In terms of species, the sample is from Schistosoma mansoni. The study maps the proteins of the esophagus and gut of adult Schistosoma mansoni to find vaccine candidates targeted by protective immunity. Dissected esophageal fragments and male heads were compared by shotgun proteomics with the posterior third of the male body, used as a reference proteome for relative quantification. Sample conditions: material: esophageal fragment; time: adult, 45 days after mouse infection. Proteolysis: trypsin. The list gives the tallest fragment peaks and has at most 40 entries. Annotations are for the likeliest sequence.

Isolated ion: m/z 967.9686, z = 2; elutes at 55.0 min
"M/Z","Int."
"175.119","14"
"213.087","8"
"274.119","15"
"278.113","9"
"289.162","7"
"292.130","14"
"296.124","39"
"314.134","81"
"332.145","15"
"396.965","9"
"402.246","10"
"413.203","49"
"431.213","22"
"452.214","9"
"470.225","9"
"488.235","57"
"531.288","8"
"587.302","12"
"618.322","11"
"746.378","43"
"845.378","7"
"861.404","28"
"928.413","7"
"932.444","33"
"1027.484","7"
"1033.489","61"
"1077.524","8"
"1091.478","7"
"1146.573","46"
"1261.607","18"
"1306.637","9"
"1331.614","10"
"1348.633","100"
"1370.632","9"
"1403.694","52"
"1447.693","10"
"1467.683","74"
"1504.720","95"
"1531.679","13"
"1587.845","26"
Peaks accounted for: y1 at 175.119; b2-H2O at 213.087; y2 at 289.162; b3-H2O at 314.134; b3 at 332.145; y3 at 402.246; b4-H2O at 413.203; b4 at 431.213; b5-H2O at 470.225; b5 at 488.235; y4 at 531.288; b6 at 587.302; y5 at 618.322; y6 at 746.378; y7 at 861.404; y8 at 932.444; y9 at 1033.489; y10 at 1146.573; y11 at 1261.607; y12-NH3 at 1331.614; y12 at 1348.633; y13 at 1447.693; y14 at 1504.720
ID: (ac)-STTVGVSDITADQSEINR (99%)
Chemical formula: C78H131N23O34
Calculated mass: 1933.9229 Da
Precursor error: -0.1 ppm
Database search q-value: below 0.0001
Order not fixed by the main ion series: S1-T3